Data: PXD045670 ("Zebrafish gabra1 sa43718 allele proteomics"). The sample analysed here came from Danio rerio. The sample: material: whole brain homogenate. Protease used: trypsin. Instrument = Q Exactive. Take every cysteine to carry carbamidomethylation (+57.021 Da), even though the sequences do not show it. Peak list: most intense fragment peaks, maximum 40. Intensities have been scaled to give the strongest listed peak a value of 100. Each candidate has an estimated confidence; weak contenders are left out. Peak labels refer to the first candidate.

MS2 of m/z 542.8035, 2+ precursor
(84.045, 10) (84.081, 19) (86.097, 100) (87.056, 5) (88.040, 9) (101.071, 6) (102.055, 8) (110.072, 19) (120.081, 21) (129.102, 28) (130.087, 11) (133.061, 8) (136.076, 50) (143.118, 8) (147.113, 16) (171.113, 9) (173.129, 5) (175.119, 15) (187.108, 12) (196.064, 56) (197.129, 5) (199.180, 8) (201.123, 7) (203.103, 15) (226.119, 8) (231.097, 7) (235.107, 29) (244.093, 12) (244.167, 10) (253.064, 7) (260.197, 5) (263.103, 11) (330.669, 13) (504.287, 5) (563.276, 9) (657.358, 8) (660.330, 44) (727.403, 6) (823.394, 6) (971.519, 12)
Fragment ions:
immonium K-NH3: 84.081
immonium L/I: 86.097
immonium N: 87.056
immonium D: 88.040
y1-H2O: 129.102
y1-NH3: 130.087
a2: 143.118
y1: 147.113
b2: 171.113
y2: 244.167
y10: 971.519
Top hit: IGGDVNLTAPK
Confidence: high, 90%
Molecular formula: C47H81N13O16 | Calculated mass: 1083.5924 Da | Error: +0.0 ppm | Matched intensity: 35% | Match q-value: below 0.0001 | From protein: Neuroblast differentiation-associated protein AHNAK (si:ch211-125o16.4, A0A8M2B557) | Neutral mass: 1083.592 Da | Residues whose order the peaks leave open: G3-A9